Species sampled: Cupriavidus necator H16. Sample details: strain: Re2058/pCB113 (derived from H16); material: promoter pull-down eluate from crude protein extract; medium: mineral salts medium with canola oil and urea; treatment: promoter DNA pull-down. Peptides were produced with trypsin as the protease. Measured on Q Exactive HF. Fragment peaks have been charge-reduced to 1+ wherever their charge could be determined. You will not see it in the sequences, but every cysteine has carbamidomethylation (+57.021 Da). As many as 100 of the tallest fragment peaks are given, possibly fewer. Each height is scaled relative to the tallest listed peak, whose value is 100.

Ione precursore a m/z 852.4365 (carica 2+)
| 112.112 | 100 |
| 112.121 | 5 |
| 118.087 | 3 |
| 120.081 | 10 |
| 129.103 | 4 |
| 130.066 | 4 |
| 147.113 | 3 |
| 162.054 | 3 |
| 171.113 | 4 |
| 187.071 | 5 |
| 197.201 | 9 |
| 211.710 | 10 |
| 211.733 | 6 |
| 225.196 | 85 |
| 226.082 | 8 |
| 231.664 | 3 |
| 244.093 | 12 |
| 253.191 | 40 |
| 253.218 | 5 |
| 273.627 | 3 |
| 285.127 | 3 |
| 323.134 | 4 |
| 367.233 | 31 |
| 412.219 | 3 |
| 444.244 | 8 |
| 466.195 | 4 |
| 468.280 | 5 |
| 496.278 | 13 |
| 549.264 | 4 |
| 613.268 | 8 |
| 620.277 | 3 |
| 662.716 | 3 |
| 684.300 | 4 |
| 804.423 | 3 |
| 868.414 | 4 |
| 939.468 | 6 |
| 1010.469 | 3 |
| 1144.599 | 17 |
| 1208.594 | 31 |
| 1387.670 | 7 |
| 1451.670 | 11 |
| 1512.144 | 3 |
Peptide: [Delta:H(2)C(2)]-IINEPTAAALAFGM[Oxidation]DK
How sure: 0.90
Other contenders: none found
Mods: an acetaldehyde adduct on the N-terminus and oxidation on M14 | Theoretical neutral mass: 1702.8600 Da | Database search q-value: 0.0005 | Organism: Cupriavidus necator | Order taken from the database: I1-I2, P5-A7, A9-L10, G13-D15
Identified fragments: y1 = 147.113, y4 = 466.195, y5 = 613.268, y6 = 684.300, y8 = 868.414, y9 = 939.468, y12 = 1208.594, y14 = 1451.670, b2 = 253.191, b3 = 367.233, b4 = 496.278, y1-H2O = 129.103, y5-CH4SO = 549.264, y8-CH4SO = 804.423, y12-CH4SO = 1144.599, a1 = 112.112, a2 = 225.196, a4 = 468.280, internal-NE-H2O = 226.082, internal-NE = 244.093, internal-PTAAA = 412.219, F immonium = 120.081